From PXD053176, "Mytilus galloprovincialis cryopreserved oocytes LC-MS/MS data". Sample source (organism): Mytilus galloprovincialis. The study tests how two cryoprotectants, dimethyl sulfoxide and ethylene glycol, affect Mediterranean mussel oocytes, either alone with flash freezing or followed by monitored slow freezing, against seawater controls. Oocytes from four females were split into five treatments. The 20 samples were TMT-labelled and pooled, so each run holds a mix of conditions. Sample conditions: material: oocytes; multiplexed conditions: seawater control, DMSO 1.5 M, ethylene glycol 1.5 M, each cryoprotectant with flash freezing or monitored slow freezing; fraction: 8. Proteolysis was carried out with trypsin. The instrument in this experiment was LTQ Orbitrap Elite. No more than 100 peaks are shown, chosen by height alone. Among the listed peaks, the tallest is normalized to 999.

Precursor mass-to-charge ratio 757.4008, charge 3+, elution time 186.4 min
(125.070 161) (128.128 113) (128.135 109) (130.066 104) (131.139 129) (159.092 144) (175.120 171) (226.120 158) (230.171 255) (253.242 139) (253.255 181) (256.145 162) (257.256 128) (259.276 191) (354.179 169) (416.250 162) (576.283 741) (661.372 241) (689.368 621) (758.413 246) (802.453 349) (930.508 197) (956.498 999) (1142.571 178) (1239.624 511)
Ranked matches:
  (tmt)-WC(cam)IIQTPWPQQWIER - 0.99
Theoretical neutral mass: 2269.1669 Da | Precursor error: +6.0 ppm | Explained intensity: 80% | Bonds covered: 9 of 14 | Source protein: Small ribosomal subunit protein mS29 (MGAL_10B026327, A0A8B6FYB5) | Neutral mass: 2269.181 Da | Residues the ladder does not order: P9-E14
Ions assigned:
* 128.128 = tag reporter
* 128.135 = tag reporter
* 131.139 = tag reporter
* 159.092 = imm(W)
* 175.120 = y1
* 226.120 = int PQ
* 230.171 = whole tag
* 354.179 = int PQQ
* 416.250 = b1
* 576.283 = b2
* 661.372 = a3
* 689.368 = b3
* 802.453 = b4
* 930.508 = b5
* 956.498 = y7
* 1142.571 = y8
* 1239.624 = y9